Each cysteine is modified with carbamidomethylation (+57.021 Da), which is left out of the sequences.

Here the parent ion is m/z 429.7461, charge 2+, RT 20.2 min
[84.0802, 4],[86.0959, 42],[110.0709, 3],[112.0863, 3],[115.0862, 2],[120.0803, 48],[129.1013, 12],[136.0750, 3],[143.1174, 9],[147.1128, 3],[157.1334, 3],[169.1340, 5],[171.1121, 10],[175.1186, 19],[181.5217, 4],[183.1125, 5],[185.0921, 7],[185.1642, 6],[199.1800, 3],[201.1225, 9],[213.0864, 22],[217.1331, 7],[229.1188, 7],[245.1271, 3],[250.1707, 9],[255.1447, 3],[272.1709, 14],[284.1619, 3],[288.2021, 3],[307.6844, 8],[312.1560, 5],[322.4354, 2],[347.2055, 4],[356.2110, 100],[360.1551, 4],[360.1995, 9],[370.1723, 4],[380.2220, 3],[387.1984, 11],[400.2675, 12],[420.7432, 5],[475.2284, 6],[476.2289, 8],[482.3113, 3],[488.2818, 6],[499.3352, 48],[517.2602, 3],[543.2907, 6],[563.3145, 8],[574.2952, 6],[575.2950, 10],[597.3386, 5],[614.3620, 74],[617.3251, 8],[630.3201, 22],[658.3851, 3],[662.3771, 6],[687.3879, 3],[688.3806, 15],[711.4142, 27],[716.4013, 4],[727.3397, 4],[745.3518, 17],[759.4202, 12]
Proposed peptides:
- FPDVKPR (99%)
Mods: none | Chemical formula: C40H63N11O10 | Matched intensity: 58% | Backbone bonds with an ion: 6 of 6 | From protein: Cell-cycle-associated protein kinase GSK, putative (TGME49_265330, A0A125YY77) | Position in protein: 288-294
Annotated peaks: y1 at 175.1186, y2 at 272.1709, y3 at 400.2675, y4 at 499.3352, y4(2+) at 250.1707, y5 at 614.3620, y5(2+) at 307.6844, y6 at 711.4142, y6(2+) at 356.2110, b2 at 245.1271, b3 at 360.1551, y2-NH3 at 255.1447, y4-NH3 at 482.3113, y5-NH3 at 597.3386, y6-H2O(2+) at 347.2055, a2 at 217.1331, prec-H2O(2+) at 420.7432, PD-CO internal at 185.0921, PD internal at 213.0864, PDV internal at 312.1560, K-NH3 immonium at 84.0802, R-NH3 immonium at 112.0863, F immonium at 120.0803

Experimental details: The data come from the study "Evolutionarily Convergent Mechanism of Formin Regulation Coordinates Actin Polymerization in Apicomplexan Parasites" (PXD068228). The sample derives from Toxoplasma gondii ME49. Recorded for this sample: strain: ME49; extract: in-gel tryptic digest. Digest: trypsin. Instrument | Orbitrap Eclipse.